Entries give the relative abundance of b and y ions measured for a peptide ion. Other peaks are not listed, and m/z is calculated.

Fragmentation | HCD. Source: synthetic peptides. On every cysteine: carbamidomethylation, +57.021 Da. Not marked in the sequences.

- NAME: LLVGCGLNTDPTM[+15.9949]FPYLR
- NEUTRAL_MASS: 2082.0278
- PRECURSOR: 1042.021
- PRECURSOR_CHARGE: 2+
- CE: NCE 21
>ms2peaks
1040.523;100% <y(8)>
548.319;68% <y(4)>
928.937;63% <y(16)++>
1043.519;61% <b(10)>
879.403;56% <y(15)++>
695.388;41% <y(5)>
1370.641;37% <y(11)>
1155.550;32% <y(9)>
713.401;30% <b(7)>
175.119;23% <y(1)>
1256.598;23% <y(10)>
227.175;19% <b(2)>
928.492;19% <b(9)>
543.296;17% <b(5)>
827.444;17% <b(8)>
1540.746;14% <y(13)>
850.892;13% <y(14)++>
1535.723;13% <b(14)>
600.317;11% <b(6)>
1388.655;10% <b(13)>
842.423;8% <y(6)>
288.203;7% <y(2)>
1757.799;7% <y(15)>
326.244;6% <b(3)>
1483.725;5% <y(12)>
383.265;4% <b(4)>
985.479;4% <y(17)++>
1908.923;4% <b(17)>
451.266;3% <y(3)>
943.471;3% <y(7)>
1241.620;3% <b(12)>
1700.777;3% <y(14)>
1856.867;2% <y(16)>
770.877;1% <y(13)++>
1795.839;1% <b(16)>
END

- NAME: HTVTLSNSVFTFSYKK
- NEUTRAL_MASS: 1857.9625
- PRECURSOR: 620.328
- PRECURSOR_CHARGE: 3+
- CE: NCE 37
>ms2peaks
920.488;100% <y(7)>
147.113;72% <y(1)>
773.419;56% <y(6)>
239.114;48% <b(2)>
275.208;48% <y(2)>
525.303;44% <y(4)>
552.314;44% <b(5)>
672.372;44% <y(5)>
753.389;40% <b(7)>
840.421;40% <b(8)>
439.230;36% <b(4)>
639.346;24% <b(6)>
438.271;20% <y(3)>
338.182;16% <b(3)>
420.714;12% <b(8)++>
1019.556;12% <y(8)>
939.489;8% <b(9)>
END

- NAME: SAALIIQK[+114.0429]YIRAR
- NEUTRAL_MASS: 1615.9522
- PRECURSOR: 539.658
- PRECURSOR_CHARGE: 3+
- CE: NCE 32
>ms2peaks
637.888;100% <y(9)++>
729.949;83% <y(11)++>
581.346;73% <y(8)++>
694.430;58% <y(10)++>
159.076;30% <b(2)>
230.114;28% <b(3)>
524.804;17% <y(7)++>
343.198;9% <b(4)>
175.119;7% <y(1)>
765.467;5% <y(12)++>
460.775;4% <y(6)++>
721.928;2% <b(12)++>
246.156;1% <y(2)>
456.282;1% <b(5)>
686.409;1% <b(11)++>
END

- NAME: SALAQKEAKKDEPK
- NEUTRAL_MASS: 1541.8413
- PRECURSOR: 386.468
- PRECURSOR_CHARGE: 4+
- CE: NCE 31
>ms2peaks
636.351;100% <y(11)++>
244.166;97% <y(2)>
462.265;55% <y(12)+++>
159.076;39% <b(2)>
536.803;36% <y(9)++>
424.570;34% <y(11)+++>
147.113;29% <y(1)>
600.833;20% <y(10)++>
616.330;18% <y(5)>
488.235;16% <y(4)>
408.235;14% <y(7)++>
944.505;14% <y(8)>
485.944;13% <y(13)+++>
472.756;9% <y(8)++>
815.462;9% <y(7)>
373.208;8% <y(3)>
272.160;7% <b(3)>
1072.600;7% <y(9)>
692.893;5% <y(12)++>
744.425;5% <y(6)>
308.669;4% <y(5)++>
471.256;4% <b(5)>
372.716;3% <y(6)++>
400.891;3% <y(10)+++>
343.198;2% <b(4)>
728.412;2% <y(13)++>
END

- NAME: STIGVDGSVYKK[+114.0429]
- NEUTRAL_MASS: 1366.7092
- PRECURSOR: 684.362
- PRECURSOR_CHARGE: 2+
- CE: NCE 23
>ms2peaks
910.463;100% <y(7)>
1066.553;73% <y(9)>
590.322;70% <y(10)++>
795.436;38% <y(6)>
458.261;29% <b(5)>
359.193;26% <b(4)>
261.156;21% <y(1)>
1009.531;19% <y(8)>
389.251;18% <y(2)>
552.314;16% <y(3)>
533.780;14% <y(9)++>
573.288;13% <b(6)>
651.382;12% <y(4)>
1107.568;12% <b(11)>
189.087;11% <b(2)>
738.414;10% <y(5)>
979.473;7% <b(10)>
1179.637;7% <y(10)>
302.171;5% <b(3)>
640.846;5% <y(11)++>
816.410;5% <b(9)>
505.269;4% <y(8)++>
END

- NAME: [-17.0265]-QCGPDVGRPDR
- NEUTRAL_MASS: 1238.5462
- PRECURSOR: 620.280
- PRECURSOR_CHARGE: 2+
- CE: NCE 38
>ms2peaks
350.198;100% <y(6)++>
175.119;44% <y(1)>
387.199;25% <y(3)>
541.171;14% <b(5)>
1065.442;11% <b(10)>
329.091;9% <b(3)>
484.749;7% <y(9)++>
272.070;5% <b(2)>
300.664;5% <y(5)++>
853.362;5% <b(8)>
456.238;4% <y(8)++>
426.144;2% <b(4)>
290.146;1% <y(2)>
564.764;1% <y(10)++>
600.321;1% <y(5)>
END

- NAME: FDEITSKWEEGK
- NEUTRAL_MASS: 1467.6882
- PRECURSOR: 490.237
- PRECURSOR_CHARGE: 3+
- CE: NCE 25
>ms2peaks
661.317;100% <y(11)++>
603.804;60% <y(10)++>
482.740;29% <y(8)++>
263.103;24% <b(2)>
539.282;24% <y(9)++>
204.134;10% <y(2)>
648.299;10% <y(5)>
964.473;10% <y(8)>
392.145;9% <b(3)>
863.426;5% <y(7)>
432.217;4% <y(7)++>
333.177;3% <y(3)>
462.219;3% <y(4)>
147.113;2% <y(1)>
388.701;2% <y(6)++>
505.229;2% <b(4)>
776.394;2% <y(6)>
324.653;1% <y(5)++>
1077.557;1% <y(9)>
END

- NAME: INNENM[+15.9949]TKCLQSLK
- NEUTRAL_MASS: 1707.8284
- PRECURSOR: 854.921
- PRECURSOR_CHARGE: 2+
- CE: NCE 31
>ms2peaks
347.229;100% <y(3)>
748.402;71% <y(6)>
228.134;61% <b(2)>
741.358;58% <y(12)++>
147.113;55% <y(1)>
798.379;51% <y(13)++>
977.545;43% <y(8)>
260.197;41% <y(2)>
475.287;33% <y(4)>
876.497;28% <y(7)>
1238.623;28% <y(10)>
471.220;23% <b(4)>
342.177;20% <b(3)>
588.372;20% <y(5)>
619.815;20% <y(10)++>
684.336;19% <y(11)++>
1121.471;16% <b(9)>
585.263;7% <b(5)>
781.869;7% <b(13)++>
1124.580;7% <y(9)>
1234.555;7% <b(10)>
1367.666;7% <y(11)>
561.239;5% <b(9)++>
1362.614;5% <b(11)>
END